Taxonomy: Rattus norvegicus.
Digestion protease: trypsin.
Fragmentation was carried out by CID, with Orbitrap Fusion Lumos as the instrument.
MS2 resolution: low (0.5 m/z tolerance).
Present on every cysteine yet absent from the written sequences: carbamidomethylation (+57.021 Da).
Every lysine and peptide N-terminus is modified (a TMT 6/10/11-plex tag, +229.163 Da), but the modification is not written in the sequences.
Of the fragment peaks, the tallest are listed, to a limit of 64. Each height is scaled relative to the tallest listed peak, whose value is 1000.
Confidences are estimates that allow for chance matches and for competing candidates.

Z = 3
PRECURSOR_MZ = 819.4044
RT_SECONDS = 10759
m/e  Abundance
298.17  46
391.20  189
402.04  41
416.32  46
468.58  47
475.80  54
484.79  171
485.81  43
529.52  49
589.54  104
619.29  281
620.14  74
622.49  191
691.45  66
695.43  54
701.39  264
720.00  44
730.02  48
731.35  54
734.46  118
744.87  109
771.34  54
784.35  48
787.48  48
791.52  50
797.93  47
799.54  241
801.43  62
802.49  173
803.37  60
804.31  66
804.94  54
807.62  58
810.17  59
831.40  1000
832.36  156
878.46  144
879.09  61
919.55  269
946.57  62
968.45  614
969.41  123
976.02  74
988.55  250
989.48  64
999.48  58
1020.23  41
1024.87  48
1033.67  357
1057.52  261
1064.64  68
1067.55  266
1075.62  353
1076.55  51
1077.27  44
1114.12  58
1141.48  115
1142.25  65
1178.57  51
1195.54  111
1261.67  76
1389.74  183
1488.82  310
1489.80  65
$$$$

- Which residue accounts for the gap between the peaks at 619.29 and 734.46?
  The spacing of 115.17 matches aspartate (D), whose residue mass is 115.03.

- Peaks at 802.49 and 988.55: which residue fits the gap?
  Spacing 186.06 -> tryptophan (W), residue mass 186.08.

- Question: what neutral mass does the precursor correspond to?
  Neutral mass: 2455.191 Da; formula: (m/z − 1.00728) × 3.

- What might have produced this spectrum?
  VSLGDTWSWQVHPDIDSER
Assignment confidence: 99%

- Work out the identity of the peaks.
  391.20 y3
619.29 y5
734.46 y6
831.40 y7
968.45 y8
484.79 y8++
1067.55 y9
1195.54 y10
691.45 y11++
878.46 y14++
1064.64 y18++
416.32 b2
701.39 b5
802.49 b6
988.55 b7
1075.62 b8
1261.67 b9
1389.74 b10
695.43 b10++
1488.82 b11
744.87 b11++
919.55 b14++
976.02 b15++
1033.67 b16++
1077.27 b17++
1141.48 b18++
1178.57 y10-NH3
589.54 y10-H2O++
1057.52 b8-H2O
622.49 b9-H2O++
620.14 y5 iso1
803.37 b6 iso1
832.36 y7 iso1
969.41 y8 iso1
989.48 b7 iso1
1076.55 b8 iso1
1489.80 b11 iso1

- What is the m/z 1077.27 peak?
  The ion b17++ accounts for m/z 1077.27: the first 17 residues (VSLGDTWSWQVHPDIDS), charge 2+.